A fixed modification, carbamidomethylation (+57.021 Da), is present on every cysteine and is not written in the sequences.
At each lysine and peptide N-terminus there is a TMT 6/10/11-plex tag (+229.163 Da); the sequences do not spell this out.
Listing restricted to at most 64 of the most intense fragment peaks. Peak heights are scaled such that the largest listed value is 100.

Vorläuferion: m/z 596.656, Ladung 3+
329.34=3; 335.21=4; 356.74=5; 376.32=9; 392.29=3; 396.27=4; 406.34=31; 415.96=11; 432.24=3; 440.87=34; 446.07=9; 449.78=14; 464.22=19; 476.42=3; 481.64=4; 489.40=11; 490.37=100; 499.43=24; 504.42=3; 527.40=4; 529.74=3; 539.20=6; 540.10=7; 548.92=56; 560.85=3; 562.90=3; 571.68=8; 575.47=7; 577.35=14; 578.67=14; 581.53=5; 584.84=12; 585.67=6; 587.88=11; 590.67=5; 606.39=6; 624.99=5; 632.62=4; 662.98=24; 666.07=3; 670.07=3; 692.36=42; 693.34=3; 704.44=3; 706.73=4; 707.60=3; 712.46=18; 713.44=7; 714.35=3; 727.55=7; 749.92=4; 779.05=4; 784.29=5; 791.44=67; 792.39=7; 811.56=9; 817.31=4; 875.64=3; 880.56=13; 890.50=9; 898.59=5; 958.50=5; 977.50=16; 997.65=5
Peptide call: VPTANVSVVDLT(+27.99)CR
ID confidence: very likely, 90%
Formula: C73[13C]4H131N20[15N]O25S
Theoretical neutral mass: 1786.9450 Da
Intensity explained: 74%
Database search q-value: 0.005
Species: Homo sapiens
Explained peaks:
- 329.34: b1
- 335.21: y2
- 406.34: b6 2+
- 440.87: b7-H2O 2+
- 446.07: y7 2+
- 449.78: b7 2+
- 464.22: y3
- 489.40: y8 2+
- 490.37: b8-H2O 2+
- 499.43: a3 or b8 2+
- 527.40: b3
- 548.92: b9 2+
- 577.35: y4
- 606.39: b10 2+
- 662.98: b11 2+
- 692.36: y5
- 693.34: y5 13C
- 712.46: b5
- 713.44: b5 13C
- 791.44: y6
- 792.39: y6 13C
- 811.56: b6
- 880.56: b7-H2O
- 890.50: y7
- 898.59: b7
- 977.50: y8
- 997.65: b8

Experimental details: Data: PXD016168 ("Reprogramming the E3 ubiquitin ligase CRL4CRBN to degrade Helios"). The sample was obtained from Homo sapiens. Experimental condition: run type: fraction series; strain: Jurkat; material: cells; health: T-cell acute lymphoblastic leukemia cell line; time: 4 hours; tmt channels: vehicle (DMSO) x3, ALV1 1 µM, ALV2 1 µM; fraction: 11. Digested with trypsin. MS instrument: Orbitrap Fusion Lumos | fragmentation: CID. Low-resolution MS/MS; allow 0.5 m/z on fragment masses.